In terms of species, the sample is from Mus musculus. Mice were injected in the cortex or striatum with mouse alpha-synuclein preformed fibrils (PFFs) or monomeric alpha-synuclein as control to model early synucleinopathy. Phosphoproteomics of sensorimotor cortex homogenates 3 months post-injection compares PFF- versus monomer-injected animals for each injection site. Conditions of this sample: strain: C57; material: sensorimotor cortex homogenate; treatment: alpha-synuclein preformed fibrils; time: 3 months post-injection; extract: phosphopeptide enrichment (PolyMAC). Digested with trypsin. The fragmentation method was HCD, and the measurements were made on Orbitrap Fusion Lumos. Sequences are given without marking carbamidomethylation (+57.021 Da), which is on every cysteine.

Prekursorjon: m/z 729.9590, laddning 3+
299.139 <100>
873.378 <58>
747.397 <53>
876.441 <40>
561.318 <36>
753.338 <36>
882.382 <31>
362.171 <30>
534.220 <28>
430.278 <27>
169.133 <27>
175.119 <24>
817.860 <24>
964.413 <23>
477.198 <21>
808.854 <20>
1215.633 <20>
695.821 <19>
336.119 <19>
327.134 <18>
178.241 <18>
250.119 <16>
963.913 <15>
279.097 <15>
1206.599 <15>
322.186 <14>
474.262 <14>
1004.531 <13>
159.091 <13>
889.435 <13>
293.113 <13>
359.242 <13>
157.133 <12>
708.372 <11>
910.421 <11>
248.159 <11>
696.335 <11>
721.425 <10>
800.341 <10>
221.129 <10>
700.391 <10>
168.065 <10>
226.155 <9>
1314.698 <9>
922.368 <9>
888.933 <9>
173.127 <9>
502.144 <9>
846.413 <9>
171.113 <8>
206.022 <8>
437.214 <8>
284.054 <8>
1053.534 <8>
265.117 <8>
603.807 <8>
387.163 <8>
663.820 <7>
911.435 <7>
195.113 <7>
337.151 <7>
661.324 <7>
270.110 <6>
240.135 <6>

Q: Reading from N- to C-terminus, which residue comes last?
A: Arginine, R.

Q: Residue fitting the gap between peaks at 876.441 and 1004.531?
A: The observed gap, 128.090, agrees with the residue mass of lysine (K), 128.095.

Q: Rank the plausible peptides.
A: YYEEDS[Phospho]DSDKEWMAALR (confident, 99%)

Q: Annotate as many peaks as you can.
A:
y1 175.119
y3 359.242
y4 430.278
y5 561.318
y6 747.397
y7 876.441
y8 1004.531
y10 1206.599
y10^2 603.807
y11^2 661.324
b2 327.134
y12-H3PO4^2 695.821
y13-H3PO4^2 753.338
y14-H3PO4^2 817.860
y15-H3PO4^2 882.382
y15-H2O^2 922.368
y16-H3PO4^2 963.913
a2 299.139
internal-YE-CO 265.117
internal-YE 293.113
immonium W 159.091
y16-H3PO4^2+i 964.413